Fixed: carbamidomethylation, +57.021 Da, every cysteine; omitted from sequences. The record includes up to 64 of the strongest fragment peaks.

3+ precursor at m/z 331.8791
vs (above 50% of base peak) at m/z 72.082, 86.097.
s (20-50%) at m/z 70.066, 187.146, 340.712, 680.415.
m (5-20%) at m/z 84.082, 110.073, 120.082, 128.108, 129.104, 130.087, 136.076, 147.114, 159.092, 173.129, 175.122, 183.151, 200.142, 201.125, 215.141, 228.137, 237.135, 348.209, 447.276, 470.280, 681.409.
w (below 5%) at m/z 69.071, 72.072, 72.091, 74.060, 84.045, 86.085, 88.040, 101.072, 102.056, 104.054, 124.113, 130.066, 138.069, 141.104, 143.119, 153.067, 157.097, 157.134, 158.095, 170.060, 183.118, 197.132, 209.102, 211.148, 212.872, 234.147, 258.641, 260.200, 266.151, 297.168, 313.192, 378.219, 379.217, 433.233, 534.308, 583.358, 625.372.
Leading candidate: VTIPLHVSK
Confidence: 0.99
Cleavages seen: 6 of 8
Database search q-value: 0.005
Termini: one end was not made by the enzyme
Order not fixed by the main ion series: V1-T2, H6-V7
Identified fragments: {"147.114": "y_1 +K", "74.060": "y_1++", "234.147": "y_2 +S", "470.280": "y_4 +HV", "583.358": "y_5 +L", "680.415": "y_6 +P", "340.712": "y_6++", "201.125": "b_2 +VT", "129.104": "y_1-H2O", "130.087": "y_1-NH3", "183.118": "b_2-H2O", "173.129": "a_2", "183.151": "IP-CO internal", "187.146": "TI-CO internal", "197.132": "TI-H2O internal", "211.148": "IP internal", "215.141": "TI internal", "237.135": "HV internal", "348.209": "PLH internal", "447.276": "PLHV internal", "534.308": "PLHVS internal", "70.066": "imm(P)", "72.082": "imm(V)", "84.082": "imm(K-NH3)", "86.097": "imm(L/I)", "110.073": "imm(H)"}

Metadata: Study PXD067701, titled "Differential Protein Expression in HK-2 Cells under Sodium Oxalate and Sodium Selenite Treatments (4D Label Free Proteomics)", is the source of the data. The sample comes from Homo sapiens. Experimental condition: strain: HK-2; material: cells. Protease: trypsin. Instrument and fragmentation method: Q Exactive, HCD.